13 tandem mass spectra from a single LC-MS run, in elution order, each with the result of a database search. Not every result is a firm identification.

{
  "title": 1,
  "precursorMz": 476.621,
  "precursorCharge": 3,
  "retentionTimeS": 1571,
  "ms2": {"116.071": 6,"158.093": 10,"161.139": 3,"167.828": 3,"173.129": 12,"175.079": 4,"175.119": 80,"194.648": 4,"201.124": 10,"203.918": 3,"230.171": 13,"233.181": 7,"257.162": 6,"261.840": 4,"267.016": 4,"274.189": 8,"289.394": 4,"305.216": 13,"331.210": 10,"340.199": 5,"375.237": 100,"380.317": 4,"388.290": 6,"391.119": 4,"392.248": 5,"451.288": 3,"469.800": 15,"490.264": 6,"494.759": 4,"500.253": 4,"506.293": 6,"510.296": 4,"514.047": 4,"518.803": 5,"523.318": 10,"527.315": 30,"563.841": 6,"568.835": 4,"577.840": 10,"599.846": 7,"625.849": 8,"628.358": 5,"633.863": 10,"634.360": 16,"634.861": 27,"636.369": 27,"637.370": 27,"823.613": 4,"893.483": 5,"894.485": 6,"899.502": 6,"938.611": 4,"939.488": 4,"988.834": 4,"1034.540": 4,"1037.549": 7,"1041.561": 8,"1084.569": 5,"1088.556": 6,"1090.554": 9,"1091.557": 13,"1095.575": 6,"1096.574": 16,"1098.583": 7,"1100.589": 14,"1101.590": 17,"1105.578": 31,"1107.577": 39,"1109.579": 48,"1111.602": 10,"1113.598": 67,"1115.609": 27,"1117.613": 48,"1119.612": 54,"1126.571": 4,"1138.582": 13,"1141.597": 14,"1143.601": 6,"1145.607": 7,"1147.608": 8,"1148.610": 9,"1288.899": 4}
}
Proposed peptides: {"[TMTpro]-SNK[TMTpro]DTVR": 0.98}
Neutral mass: 1426.841 Da
What each peak is: 375.237 y3, 175.119 y1, 527.315 b4^2+, 469.800 b3^2+, 305.216 cleaved tag, 158.093 y1-17, 577.840 b5^2+, 274.189 y2, 490.264 y4, 506.293 b2, 257.162 y2-17, 392.248 b1, 510.296 y6-17^2+, 568.835 b5-18^2+

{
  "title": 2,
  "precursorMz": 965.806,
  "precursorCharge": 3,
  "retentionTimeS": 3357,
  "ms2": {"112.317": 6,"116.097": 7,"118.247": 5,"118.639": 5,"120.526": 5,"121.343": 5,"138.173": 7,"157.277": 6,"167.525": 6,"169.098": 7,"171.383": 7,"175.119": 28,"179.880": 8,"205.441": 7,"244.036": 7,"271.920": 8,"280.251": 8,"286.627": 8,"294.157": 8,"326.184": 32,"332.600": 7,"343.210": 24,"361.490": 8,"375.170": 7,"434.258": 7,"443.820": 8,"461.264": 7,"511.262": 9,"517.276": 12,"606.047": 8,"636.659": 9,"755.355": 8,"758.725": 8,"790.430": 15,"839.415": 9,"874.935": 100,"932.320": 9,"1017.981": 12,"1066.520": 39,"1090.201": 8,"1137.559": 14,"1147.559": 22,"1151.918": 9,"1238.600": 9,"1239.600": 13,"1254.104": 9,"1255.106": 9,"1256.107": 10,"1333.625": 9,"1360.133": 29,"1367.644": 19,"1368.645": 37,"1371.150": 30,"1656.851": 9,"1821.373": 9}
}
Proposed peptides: {"[Acetyl]-ADK[TMTpro]EAGGGDAGPRETAPTSTYSSPAR": 0.90}
Neutral mass: 2894.396 Da
What each peak is: 874.935 y17^2+, 1066.520 y10, 326.184 y3-17, 175.119 y1, 343.210 y3, 1147.559 b9, 1367.644 y13, 790.430 b4, 1137.559 y11, 1239.600 y12 isotope, 517.276 y5, 1017.981 y21^2+, 1238.600 y12, 839.415 y16^2+, 169.098 int. AP

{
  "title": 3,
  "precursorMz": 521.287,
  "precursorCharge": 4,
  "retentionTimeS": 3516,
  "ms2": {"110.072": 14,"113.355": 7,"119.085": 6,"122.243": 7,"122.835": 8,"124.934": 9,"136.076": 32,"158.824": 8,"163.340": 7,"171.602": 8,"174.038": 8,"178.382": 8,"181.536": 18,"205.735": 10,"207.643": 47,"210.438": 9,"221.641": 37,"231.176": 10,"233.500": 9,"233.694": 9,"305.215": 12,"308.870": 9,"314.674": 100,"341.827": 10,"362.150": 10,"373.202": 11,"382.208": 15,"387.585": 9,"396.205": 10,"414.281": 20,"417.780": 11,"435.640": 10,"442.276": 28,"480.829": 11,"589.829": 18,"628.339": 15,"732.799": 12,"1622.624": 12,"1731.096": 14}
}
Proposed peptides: {"[TMTpro]-HADYLNDDQK[TMTpro]VR": 0.90}
Neutral mass: 2081.119 Da
What each peak is: 314.674 b3^2+, 221.641 b1^2+, 136.076 imm(Y), 442.276 b1, 414.281 a1, 589.829 y7^2+, 628.339 b3, 110.072 imm(H), 305.215 cleaved tag, 417.780 y4^2+, 396.205 b4^2+

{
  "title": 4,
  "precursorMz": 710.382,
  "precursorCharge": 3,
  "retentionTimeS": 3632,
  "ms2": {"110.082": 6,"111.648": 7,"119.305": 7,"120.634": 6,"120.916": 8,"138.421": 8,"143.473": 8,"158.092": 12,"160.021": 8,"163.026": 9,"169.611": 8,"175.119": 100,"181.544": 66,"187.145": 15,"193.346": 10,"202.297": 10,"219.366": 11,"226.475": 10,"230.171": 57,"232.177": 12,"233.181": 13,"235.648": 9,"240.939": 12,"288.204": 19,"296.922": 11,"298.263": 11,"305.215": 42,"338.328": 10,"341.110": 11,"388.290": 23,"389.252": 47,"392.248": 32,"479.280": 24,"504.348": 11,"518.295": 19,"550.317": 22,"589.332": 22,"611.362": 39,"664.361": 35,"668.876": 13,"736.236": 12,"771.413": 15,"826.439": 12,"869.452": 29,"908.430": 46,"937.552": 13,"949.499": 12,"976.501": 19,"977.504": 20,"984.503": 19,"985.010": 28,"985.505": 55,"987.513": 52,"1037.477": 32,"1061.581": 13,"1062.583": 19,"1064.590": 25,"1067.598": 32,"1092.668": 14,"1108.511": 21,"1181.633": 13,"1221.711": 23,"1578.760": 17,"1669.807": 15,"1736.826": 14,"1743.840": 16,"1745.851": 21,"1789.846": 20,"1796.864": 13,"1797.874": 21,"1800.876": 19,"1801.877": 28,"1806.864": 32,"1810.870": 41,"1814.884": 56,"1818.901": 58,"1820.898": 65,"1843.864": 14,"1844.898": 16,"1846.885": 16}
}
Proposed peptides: {"[TMTpro]-SSANEDEAK[TMTpro]AETIR": 0.99}
Neutral mass: 2128.124 Da
What each peak is: 175.119 y1, 389.252 y3, 908.430 b6, 305.215 cleaved tag, 611.362 y8^2+, 664.361 b4, 392.248 b1, 1037.477 b7, 869.452 y13^2+, 479.280 b2, 1221.711 y8, 550.317 b3, 589.332 y5, 1108.511 b8, 518.295 y4, 288.204 y2, 1092.668 y7, 668.876 y9^2+, 158.092 y1-17

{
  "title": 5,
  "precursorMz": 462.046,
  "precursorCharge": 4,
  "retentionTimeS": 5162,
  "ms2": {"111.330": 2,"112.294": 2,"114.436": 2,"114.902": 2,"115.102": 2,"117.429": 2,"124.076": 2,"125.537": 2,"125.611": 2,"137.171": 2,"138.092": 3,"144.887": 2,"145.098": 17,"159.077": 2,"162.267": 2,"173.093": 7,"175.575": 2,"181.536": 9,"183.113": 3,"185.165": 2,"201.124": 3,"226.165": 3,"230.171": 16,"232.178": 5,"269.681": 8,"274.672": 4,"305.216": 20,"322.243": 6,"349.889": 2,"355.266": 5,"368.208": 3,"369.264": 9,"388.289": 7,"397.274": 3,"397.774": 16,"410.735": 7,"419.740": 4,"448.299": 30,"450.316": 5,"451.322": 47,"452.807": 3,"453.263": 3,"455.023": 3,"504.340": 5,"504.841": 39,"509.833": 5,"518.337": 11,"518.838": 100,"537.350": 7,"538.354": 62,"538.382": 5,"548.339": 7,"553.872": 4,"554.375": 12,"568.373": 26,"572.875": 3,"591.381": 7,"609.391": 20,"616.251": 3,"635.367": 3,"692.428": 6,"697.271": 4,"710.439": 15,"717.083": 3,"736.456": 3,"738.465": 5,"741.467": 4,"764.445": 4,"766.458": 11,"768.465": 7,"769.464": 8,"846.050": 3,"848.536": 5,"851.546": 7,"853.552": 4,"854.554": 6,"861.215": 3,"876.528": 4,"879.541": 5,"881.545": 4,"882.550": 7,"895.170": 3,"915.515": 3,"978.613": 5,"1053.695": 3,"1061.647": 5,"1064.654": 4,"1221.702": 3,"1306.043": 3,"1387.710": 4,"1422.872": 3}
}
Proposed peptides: {"[TMTpro]-K[TMTpro]GELVTASK[TMTpro]": 0.99}
Neutral mass: 1844.155 Da
What each peak is: 518.838 b4^2+, 538.354 y2, 451.322 y1, 568.373 b5^2+, 609.391 y3, 305.216 cleaved tag, 145.098 int. TA-28, 397.774 b2^2+, 710.439 y4, 369.264 b1^2+, 269.681 y2^2+, 173.093 int. TA, 591.381 y3-18, 692.428 y4-18, 509.833 b4-18^2+, 183.113 int. VT-18, 226.165 y1^2+, 201.124 int. VT, 159.077 int. AS

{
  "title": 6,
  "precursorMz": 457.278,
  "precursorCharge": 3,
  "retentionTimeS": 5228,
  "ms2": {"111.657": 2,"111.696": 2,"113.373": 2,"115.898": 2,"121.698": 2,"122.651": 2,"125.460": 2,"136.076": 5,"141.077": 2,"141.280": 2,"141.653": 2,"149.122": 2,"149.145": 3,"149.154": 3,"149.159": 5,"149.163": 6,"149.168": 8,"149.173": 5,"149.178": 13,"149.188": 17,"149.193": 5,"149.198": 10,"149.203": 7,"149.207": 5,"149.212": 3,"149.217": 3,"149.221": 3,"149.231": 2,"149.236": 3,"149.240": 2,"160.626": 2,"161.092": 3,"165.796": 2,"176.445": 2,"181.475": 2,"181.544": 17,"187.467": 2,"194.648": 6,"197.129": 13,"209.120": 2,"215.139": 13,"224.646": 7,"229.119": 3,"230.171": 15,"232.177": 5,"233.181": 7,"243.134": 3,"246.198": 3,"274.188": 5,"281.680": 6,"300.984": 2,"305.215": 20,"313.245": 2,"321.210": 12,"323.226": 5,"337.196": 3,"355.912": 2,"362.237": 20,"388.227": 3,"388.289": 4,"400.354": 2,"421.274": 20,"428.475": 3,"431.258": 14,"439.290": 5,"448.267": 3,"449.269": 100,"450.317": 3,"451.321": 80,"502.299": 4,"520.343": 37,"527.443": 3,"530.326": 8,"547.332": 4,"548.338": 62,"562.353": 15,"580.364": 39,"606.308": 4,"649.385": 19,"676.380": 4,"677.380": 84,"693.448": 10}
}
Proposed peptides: {"[TMTpro]-GSVELEK[TMTpro]": 0.95}
Neutral mass: 1368.812 Da
What each peak is: 449.269 b2, 677.380 b4, 451.321 y1, 548.338 b3, 580.364 y2, 520.343 a3, 362.237 b1, 421.274 a2, 305.215 cleaved tag, 649.385 a4, 562.353 y2-18, 431.258 b2-18, 215.139 int. EL-28, 693.448 y3, 530.326 b3-18, 281.680 y2-18^2+, 243.134 int. EL, 229.119 int. VE

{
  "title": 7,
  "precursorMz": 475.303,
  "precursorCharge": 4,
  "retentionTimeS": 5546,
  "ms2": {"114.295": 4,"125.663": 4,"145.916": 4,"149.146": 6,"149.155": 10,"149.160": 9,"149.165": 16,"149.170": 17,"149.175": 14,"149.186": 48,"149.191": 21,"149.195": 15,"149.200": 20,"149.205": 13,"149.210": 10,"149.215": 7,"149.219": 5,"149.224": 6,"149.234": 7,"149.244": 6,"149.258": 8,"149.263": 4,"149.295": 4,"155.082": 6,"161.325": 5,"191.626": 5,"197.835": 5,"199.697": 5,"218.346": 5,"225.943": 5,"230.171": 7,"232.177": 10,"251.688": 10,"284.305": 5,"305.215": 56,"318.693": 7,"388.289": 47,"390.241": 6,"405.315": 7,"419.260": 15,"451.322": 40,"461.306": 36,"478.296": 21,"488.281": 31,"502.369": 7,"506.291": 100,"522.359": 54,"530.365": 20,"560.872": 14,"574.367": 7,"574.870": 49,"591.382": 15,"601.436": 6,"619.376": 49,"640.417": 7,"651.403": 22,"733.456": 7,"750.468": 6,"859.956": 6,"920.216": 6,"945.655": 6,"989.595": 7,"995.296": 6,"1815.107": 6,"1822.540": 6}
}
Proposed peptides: {"[TMTpro]-GGSLPK[TMTpro]VEAK[TMTpro]": 0.99}
Neutral mass: 1897.183 Da
What each peak is: 506.291 b3, 305.215 cleaved tag, 522.359 y2, 619.376 b4, 574.870 b6^2+, 451.322 y1, 488.281 b3-18, 651.403 y3, 478.296 a3, 530.365 int. PK[TMTpro], 591.382 a4, 419.260 b2, 502.369 int. PK[TMTpro]-28, 640.417 y6^2+, 750.468 y4

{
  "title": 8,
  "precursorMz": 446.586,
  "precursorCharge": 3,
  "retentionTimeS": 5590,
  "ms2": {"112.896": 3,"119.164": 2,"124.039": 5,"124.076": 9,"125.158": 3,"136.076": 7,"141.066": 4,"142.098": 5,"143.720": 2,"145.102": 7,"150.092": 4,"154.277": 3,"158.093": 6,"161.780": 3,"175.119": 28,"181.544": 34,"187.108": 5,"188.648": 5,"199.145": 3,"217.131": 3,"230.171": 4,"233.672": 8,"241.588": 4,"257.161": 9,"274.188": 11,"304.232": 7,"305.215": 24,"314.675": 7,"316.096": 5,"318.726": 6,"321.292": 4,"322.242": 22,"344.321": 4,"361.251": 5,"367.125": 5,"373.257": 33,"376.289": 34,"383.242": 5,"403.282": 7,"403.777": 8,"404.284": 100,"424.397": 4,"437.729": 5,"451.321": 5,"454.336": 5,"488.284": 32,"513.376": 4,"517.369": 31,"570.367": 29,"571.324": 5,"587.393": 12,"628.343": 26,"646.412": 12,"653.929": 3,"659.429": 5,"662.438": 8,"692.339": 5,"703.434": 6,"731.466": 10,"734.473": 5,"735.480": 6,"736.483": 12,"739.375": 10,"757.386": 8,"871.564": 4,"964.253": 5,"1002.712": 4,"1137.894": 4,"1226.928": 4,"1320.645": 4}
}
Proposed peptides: {"[TMTpro]-VLEGM[Oxidation]DVVR": 0.99}
Neutral mass: 1336.736 Da
What each peak is: 404.284 b1, 376.289 a1, 373.257 y3, 488.284 y4, 517.369 b2, 175.119 y1, 628.343 y6-64, 305.215 cleaved tag, 646.412 b3, 274.188 y2, 257.161 y2-17, 757.386 y7-64, 703.434 b4, 158.093 y1-17, 571.324 y5-64, 692.339 y6, 199.145 int. VV

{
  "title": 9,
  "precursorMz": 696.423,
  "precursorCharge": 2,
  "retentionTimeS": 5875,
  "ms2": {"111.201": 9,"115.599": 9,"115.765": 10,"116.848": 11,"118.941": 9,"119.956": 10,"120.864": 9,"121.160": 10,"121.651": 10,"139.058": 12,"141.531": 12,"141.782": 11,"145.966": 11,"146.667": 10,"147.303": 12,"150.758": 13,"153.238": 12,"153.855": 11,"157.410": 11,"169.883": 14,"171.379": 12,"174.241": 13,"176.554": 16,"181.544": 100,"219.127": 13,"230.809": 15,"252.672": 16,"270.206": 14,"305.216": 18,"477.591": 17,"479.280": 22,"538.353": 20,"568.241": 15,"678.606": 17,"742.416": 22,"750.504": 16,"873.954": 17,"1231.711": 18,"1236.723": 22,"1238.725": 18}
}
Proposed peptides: {"[TMTpro]-SSYVLSK[TMTpro]": 0.90}
Neutral mass: 1390.831 Da
What each peak is: 479.280 b2, 538.353 y2, 305.216 cleaved tag, 750.504 y4

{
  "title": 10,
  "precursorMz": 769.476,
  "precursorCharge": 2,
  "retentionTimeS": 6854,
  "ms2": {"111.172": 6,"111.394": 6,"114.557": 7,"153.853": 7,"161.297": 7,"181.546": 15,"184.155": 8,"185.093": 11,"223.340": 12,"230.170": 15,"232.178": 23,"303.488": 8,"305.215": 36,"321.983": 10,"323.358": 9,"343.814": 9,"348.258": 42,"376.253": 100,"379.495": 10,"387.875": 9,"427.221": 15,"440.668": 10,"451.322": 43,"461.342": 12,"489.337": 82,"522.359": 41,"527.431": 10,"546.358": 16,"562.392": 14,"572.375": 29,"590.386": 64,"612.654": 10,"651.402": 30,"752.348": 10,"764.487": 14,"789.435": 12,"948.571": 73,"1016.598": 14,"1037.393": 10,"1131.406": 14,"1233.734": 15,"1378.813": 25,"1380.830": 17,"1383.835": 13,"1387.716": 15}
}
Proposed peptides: {"[TMTpro]-ALTPSIEAK[TMTpro]": 0.99}
Neutral mass: 1536.937 Da
What each peak is: 376.253 b1, 489.337 b2, 948.571 y6, 590.386 b3, 451.322 y1, 348.258 a1, 522.359 y2, 305.215 cleaved tag, 651.402 y3, 572.375 b3-18, 427.221 int. PSIE, 1016.598 b7, 764.487 y4, 562.392 a3, 461.342 a2, 185.093 int. PS

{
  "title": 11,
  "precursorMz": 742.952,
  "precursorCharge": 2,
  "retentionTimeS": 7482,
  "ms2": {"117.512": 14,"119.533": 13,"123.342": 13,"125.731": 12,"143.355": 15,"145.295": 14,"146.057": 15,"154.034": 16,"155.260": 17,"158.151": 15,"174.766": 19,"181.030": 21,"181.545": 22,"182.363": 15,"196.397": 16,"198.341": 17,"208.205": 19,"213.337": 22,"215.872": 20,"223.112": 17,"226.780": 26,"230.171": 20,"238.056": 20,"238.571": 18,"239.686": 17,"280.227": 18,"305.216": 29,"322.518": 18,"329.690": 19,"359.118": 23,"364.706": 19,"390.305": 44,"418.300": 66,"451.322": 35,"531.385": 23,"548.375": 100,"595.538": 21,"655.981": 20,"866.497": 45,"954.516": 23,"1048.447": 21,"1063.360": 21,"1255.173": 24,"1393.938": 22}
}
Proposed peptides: {"[TMTpro]-LLYGDAPK[TMTpro]": 0.99}
Neutral mass: 1483.889 Da
What each peak is: 548.375 y2, 418.300 b1, 866.497 b5, 390.305 a1, 451.322 y1, 305.216 cleaved tag, 954.516 y6, 531.385 b2

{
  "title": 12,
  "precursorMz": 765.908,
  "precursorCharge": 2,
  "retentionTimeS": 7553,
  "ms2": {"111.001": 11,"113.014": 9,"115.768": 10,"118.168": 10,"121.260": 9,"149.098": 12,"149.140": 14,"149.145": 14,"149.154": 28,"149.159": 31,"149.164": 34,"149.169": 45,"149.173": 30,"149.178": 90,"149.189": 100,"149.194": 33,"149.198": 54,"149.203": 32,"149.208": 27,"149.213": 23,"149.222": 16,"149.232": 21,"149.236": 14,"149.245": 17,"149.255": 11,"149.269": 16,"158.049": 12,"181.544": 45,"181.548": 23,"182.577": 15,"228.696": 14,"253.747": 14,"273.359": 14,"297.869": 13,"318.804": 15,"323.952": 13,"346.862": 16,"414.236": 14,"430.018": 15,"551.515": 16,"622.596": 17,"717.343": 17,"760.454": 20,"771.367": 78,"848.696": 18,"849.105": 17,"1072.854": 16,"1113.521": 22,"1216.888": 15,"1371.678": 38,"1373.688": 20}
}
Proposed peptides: {"[TMTpro]-LNLDSFSSTSR": 0.60}
Neutral mass: 1529.801 Da
What each peak is: 771.367 y7, 1113.521 y10, 760.454 b4

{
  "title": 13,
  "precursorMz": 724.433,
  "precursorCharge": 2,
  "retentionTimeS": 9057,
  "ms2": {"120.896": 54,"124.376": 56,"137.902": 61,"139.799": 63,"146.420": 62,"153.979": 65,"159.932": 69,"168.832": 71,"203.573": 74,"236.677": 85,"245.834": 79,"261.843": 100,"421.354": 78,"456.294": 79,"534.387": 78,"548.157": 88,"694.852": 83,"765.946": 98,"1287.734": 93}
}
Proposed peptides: {"[TMTpro]-QGEIFLLPAR": 0.60}
Neutral mass: 1446.851 Da
What each peak is: 456.294 y4

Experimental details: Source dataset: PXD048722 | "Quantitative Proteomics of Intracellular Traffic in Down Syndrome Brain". Source species: Mus musculus. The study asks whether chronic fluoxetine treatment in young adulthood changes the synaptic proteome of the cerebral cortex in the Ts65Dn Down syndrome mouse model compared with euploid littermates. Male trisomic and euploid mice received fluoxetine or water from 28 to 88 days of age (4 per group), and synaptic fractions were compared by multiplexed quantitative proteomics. Sample details: strain: Ts65Dn x B6C3F1 offspring; material: cerebral cortex synaptic fraction; extract: Triton-insoluble synaptic fraction. The protease here was trypsin. Mass spectrometer used: Orbitrap Fusion.